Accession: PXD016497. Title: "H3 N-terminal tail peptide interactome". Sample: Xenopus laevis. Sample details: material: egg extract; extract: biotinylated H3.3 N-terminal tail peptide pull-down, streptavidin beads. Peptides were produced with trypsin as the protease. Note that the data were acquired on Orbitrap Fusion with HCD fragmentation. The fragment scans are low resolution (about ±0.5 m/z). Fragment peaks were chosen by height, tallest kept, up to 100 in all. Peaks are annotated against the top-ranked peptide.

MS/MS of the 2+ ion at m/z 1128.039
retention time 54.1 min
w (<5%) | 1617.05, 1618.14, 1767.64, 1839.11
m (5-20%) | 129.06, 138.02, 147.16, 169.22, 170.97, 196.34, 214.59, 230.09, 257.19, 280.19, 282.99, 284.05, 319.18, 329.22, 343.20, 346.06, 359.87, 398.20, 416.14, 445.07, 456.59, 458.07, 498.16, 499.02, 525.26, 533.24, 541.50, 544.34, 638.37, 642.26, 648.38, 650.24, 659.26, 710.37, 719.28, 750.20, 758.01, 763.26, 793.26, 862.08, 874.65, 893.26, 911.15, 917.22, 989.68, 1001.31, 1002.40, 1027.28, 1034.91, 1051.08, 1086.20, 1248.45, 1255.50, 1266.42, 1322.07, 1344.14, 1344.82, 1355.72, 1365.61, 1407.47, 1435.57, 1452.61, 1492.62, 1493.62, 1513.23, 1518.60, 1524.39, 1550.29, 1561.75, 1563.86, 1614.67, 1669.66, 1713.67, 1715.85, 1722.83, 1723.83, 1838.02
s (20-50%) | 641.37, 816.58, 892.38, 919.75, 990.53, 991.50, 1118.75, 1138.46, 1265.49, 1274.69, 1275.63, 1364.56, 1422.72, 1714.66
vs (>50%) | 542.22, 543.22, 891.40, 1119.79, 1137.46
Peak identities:
346.06	y3
445.07	y4
542.22	y5
641.37	y6
891.40	y8
990.53	y9
1137.46	y10
1274.69	y11
1492.62	y13
1722.83	y15
862.08	y15++
533.24	b5
648.38	b6
763.26	b7
1265.49	b11
1364.56	b12
1614.67	b14
1713.67	b15
525.26	y5-NH3
170.97	b2-H2O
1248.45	b11-NH3
1119.79	prec-NH3++
642.26	y6 iso1
892.38	y8 iso1
991.50	y9 iso1
1138.46	y10 iso1
1266.42	b11 iso1
1275.63	y11 iso1
1365.61	b12 iso1
1493.62	y13 iso1
1723.83	y15 iso1
Potential peptides:
#1 STTKDDDAFHFVSYVPVNGR, 95%
PTMs: none | Chemical formula: C100H147N27O33 | Theoretical neutral mass: 2254.0655 Da | Matched intensity: 48% | Backbone bonds with an ion: 11 of 19 | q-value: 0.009 | Neutral mass: 2254.063 Da